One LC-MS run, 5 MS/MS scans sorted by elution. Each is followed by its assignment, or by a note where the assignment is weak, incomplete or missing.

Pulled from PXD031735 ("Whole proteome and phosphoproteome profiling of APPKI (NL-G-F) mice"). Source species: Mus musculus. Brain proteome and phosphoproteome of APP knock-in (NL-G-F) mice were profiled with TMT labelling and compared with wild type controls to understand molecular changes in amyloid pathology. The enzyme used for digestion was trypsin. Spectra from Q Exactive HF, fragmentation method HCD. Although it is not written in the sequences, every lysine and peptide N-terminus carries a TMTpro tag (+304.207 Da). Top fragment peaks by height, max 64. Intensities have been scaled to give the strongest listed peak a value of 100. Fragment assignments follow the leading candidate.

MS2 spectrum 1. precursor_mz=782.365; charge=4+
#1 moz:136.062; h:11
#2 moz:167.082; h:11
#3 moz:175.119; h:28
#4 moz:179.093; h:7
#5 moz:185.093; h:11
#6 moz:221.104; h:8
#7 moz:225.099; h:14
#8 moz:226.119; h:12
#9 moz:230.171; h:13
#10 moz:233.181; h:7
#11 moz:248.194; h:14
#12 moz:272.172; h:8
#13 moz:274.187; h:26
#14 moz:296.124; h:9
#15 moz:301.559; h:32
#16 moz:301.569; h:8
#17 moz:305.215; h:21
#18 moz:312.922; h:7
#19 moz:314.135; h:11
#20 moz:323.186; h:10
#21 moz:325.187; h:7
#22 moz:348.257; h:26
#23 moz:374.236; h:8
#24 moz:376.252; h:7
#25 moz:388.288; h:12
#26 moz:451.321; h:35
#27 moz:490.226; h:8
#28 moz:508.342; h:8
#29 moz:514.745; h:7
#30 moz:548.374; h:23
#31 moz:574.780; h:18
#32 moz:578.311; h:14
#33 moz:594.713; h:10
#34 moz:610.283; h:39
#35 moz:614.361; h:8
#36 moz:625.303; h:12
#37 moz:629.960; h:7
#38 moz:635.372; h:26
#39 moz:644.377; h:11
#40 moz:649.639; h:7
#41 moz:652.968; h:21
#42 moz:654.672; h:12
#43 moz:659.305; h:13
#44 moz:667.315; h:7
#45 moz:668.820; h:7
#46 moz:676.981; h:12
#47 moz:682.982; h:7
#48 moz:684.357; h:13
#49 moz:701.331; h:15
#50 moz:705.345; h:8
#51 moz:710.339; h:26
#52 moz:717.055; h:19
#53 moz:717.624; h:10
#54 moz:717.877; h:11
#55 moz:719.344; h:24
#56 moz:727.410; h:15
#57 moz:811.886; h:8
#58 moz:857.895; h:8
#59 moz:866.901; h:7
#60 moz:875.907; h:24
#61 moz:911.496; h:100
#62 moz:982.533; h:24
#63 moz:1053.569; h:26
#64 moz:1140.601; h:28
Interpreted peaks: 175.12 is y1+; 274.19 is y2+; 727.41 is y6+; 911.50 is y8+; 982.53 is y9+; 1053.57 is y10+; 1140.60 is y11+; 323.19 is b3-H3PO4++; 574.78 is b8-H3PO4++; 625.30 is b9-H3PO4++; 668.82 is b10-H3PO4++; 719.34 is b11-H3PO4++; 875.91 is b14-H3PO4++; 296.12 is int PSE-H2O; 314.14 is int PSE; 325.19 is int PQV; 305.22 is intact tag
Candidate: S[+79.9663]RDESASETSTPSEHSAAPSPQVEVR selected as M+1
Probability: 95%
Modified residues: phosphorylation on S1
Source protein: Unconventional myosin-XVIIIa (Myo18a, Q9JMH9)
Measured neutral mass: 3125.431 Da (M+1 peak)

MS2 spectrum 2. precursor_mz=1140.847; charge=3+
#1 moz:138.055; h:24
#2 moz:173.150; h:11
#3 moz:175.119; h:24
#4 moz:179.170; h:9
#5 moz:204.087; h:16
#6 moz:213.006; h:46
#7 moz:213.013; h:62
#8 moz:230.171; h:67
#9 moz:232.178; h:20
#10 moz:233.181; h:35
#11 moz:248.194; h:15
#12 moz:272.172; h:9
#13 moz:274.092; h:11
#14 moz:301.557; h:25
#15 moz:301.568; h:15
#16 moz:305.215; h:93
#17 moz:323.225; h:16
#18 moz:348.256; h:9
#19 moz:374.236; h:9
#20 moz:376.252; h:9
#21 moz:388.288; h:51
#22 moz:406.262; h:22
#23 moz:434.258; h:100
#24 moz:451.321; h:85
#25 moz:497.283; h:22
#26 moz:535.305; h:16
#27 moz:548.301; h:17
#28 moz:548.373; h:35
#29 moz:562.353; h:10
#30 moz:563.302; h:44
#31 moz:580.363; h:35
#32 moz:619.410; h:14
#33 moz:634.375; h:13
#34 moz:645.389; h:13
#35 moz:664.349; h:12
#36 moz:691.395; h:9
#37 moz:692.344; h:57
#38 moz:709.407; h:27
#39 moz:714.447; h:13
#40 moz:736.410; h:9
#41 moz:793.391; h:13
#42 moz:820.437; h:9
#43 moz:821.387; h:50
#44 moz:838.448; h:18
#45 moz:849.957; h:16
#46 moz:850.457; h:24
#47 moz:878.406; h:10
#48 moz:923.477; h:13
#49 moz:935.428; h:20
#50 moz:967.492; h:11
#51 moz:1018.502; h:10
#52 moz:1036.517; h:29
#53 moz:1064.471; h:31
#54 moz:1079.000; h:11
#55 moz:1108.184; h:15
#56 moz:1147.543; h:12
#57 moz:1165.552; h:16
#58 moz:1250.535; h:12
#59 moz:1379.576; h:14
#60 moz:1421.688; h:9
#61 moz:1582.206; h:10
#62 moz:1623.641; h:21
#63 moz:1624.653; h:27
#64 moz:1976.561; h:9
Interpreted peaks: 451.32 is y1+; 580.36 is y2+; 709.41 is y3+; 838.45 is y4+; 967.49 is y5+; 434.26 is b1+; 563.30 is b2+; 692.34 is b3+; 821.39 is b4+; 878.41 is b5+; 935.43 is b6+; 1064.47 is b7+; 1250.54 is b9+; 1379.58 is b10+; 1623.64 is b12+; 1079.00 is b14++; 562.35 is y2-H2O+; 691.40 is y3-H2O+; 820.44 is y4-H2O+; 1036.52 is y6-H3PO4+; 1165.55 is y7-H3PO4+; 849.96 is y9-H3PO4++; 406.26 is a1+; 535.31 is a2+; 664.35 is a3+; 793.39 is a4+; 305.22 is intact tag; 850.46 is y9-H3PO4++ 13C; 1624.65 is b12+ 13C
Candidate: EEEEGGEGEEEDTKES[+79.9663]EEEEK selected as M+1
Probability: 98%
Modified residues: phosphorylation on S16
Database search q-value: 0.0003
Source protein: Neurofilament light polypeptide (Nefl, P08551)
Measured neutral mass: 3419.519 Da (M+1 peak)

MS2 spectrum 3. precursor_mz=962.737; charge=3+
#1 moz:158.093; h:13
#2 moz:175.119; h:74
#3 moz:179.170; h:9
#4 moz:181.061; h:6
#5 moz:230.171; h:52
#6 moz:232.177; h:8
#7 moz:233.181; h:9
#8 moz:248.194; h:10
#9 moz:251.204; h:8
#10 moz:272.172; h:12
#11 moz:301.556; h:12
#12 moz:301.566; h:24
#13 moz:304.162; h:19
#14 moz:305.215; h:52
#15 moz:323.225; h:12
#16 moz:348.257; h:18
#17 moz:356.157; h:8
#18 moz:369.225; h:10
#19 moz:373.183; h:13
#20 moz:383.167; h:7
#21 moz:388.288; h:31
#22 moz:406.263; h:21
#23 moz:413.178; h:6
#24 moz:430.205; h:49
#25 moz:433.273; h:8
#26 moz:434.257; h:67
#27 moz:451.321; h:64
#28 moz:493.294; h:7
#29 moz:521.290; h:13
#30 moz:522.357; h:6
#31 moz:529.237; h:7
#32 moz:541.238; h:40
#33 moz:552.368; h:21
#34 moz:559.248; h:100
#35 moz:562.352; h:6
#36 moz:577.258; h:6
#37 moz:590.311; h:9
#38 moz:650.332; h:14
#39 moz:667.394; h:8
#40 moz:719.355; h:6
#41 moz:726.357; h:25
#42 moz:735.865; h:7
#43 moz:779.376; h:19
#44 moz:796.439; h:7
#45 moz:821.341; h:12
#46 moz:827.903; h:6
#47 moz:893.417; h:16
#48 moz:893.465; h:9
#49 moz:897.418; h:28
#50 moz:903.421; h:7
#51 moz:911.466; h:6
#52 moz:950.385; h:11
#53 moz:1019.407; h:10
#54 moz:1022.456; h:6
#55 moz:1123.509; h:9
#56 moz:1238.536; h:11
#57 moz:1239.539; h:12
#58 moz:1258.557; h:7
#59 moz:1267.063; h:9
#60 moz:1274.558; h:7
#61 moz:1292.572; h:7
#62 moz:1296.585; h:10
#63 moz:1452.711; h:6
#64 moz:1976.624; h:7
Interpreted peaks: 175.12 is y1+; 304.16 is y2+; 434.26 is b1+; 521.29 is b2+; 650.33 is b3+; 779.38 is b4+; 893.42 is b5+; 1022.46 is b6+; 1123.51 is b7+; 1238.54 is b8+; 158.09 is y1-NH3+; 373.18 is y3-H3PO4+; 430.21 is y4-H3PO4+; 559.25 is y5-H3PO4+; 821.34 is y7-H3PO4+; 950.39 is y8-H3PO4+; 406.26 is a1+; 493.29 is a2+; 305.22 is intact tag; 1239.54 is b8+ 13C
Candidate: ESEENETDKS[+79.9663]EFDEGS[+79.9663]ER selected as M+1
Probability: 98%
Modified residues: phosphorylation on S10 and phosphorylation on S16
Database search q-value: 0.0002
Source protein: 17S U2 SnRNP complex component HTATSF1 (Htatsf1, Q8BGC0)
Measured neutral mass: 2885.189 Da (M+1 peak)

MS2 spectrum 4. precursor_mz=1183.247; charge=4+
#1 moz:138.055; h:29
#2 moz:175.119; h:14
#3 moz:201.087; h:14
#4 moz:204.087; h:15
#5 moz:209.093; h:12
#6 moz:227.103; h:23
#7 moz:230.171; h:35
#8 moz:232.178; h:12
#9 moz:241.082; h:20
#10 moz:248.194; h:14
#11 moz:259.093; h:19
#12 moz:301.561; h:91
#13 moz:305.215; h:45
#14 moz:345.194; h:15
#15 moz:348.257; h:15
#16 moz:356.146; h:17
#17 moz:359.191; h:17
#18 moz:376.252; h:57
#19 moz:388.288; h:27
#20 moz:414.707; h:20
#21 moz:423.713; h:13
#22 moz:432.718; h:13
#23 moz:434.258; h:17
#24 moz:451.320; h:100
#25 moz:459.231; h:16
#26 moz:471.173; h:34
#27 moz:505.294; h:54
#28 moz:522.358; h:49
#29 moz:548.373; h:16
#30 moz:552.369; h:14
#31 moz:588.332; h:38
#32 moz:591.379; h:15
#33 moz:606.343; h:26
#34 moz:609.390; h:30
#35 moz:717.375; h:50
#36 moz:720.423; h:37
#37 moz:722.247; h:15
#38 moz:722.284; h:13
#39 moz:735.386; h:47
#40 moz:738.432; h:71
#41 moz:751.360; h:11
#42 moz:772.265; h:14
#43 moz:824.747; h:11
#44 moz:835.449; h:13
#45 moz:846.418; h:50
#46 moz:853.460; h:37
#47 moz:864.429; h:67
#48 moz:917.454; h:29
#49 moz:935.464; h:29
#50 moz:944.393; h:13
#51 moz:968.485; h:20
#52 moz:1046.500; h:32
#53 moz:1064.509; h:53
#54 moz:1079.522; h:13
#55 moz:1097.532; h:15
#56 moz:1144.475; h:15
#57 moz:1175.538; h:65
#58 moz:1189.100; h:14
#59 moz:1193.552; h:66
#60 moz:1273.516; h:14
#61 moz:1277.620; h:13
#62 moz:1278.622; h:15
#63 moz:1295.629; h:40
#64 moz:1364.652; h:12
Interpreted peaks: 451.32 is y1+; 522.36 is y2+; 609.39 is y3+; 738.43 is y4+; 853.46 is y5+; 968.49 is y6+; 1097.53 is y7+; 1295.63 is y9+; 376.25 is b1+; 505.29 is b2+; 944.39 is b5+; 1144.48 is b7+; 1273.52 is b8+; 591.38 is y3-H2O+; 720.42 is y4-H2O+; 835.45 is y5-H2O+; 1079.52 is y7-H2O+; 1277.62 is y9-H2O+; 1364.65 is y10-H3PO4+; 751.36 is y11-H3PO4++; 588.33 is b3-H3PO4+; 717.38 is b4-H3PO4+; 846.42 is b5-H3PO4+; 917.45 is b6-H3PO4+; 1046.50 is b7-H3PO4+; 1175.54 is b8-H3PO4+; 348.26 is a1+; 201.09 is int EA; 209.09 is int EP-H2O; 227.10 is int EP; 241.08 is int EE-H2O; 259.09 is int EE; 356.15 is int EEP; 471.17 is int PEED; 305.22 is intact tag; 1278.62 is y9-H2O+ 13C
Candidate: AET[+79.9663]EEAEEPEEDGEDNASGSAS[+79.9663]KHS[+79.9663]PTEDDESAK
Probability: 15%
Also possible: AET[+79.9663]EEAEEPEEDGEDNAS[+79.9663]GSASKHS[+79.9663]PTEDDESAK (15%); AET[+79.9663]EEAEEPEEDGEDNASGS[+79.9663]ASKHS[+79.9663]PTEDDESAK (15%); AETEEAEEPEEDGEDNAS[+79.9663]GSAS[+79.9663]KHS[+79.9663]PTEDDESAK (15%)
Same sequence; the site is what is uncertain.
Measured neutral mass: 4728.959 Da

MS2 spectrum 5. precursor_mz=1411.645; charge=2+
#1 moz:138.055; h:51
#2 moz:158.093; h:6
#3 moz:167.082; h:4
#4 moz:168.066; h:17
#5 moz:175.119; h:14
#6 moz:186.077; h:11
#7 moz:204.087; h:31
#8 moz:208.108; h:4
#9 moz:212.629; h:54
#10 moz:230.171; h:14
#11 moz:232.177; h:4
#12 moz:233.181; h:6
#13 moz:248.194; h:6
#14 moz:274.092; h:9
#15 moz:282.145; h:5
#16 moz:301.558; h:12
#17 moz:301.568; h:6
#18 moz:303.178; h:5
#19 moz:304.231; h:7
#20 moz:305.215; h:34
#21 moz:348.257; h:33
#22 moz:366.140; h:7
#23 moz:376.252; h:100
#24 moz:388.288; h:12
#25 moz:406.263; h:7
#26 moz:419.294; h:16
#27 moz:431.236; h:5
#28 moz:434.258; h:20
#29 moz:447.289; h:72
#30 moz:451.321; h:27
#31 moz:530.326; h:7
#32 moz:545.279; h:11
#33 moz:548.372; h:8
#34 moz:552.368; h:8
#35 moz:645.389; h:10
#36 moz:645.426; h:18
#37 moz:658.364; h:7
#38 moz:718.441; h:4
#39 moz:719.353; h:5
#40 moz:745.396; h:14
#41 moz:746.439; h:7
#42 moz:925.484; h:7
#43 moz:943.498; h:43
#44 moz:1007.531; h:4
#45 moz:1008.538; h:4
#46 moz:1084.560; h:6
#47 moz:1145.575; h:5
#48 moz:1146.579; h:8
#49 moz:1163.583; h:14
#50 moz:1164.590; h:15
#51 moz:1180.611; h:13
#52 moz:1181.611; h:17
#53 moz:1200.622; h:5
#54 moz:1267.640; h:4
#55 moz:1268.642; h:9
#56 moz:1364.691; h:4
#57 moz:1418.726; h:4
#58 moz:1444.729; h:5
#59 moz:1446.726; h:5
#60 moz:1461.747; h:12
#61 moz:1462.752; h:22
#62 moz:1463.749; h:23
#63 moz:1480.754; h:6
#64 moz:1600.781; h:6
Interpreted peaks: 175.12 is y1+; 303.18 is y3+; 431.24 is y4+; 545.28 is y5+; 658.36 is y6+; 745.40 is y7+; 943.50 is y9+; 376.25 is b1+; 447.29 is b2+; 645.39 is b4+; 746.44 is b5+; 1007.53 is b8+; 158.09 is y1-NH3+; 925.48 is y9-H2O+; 1180.61 is y12-H3PO4+; 1267.64 is y13-H3PO4+; 1364.69 is y14-H3PO4+; 1461.75 is y15-H3PO4+; 1163.58 is b10-H3PO4+; 1444.73 is b13-H3PO4+; 348.26 is a1+; 419.29 is a2+; 718.44 is a5+; 282.15 is int PPS; 305.22 is intact tag; 1008.54 is b8+ 13C; 1164.59 is b10-H3PO4+ 13C; 1181.61 is y12-H3PO4+ 13C; 1268.64 is y13-H3PO4+ 13C; 1462.75 is y15-H3PO4+ 13C; 1463.75 is y15-H3PO4+ 13C2
Candidate: AAPTTSSSSS[+79.9663]PPSPAS[+79.9663]PTSLNQGAR selected as M+2
Probability: 70%
Also possible: AAPTTSSSS[+79.9663]SPPSPAS[+79.9663]PTSLNQGAR selected as M+2 (15%)
Same sequence; the site is what is uncertain.
Measured neutral mass: 2821.275 Da (M+2 peak)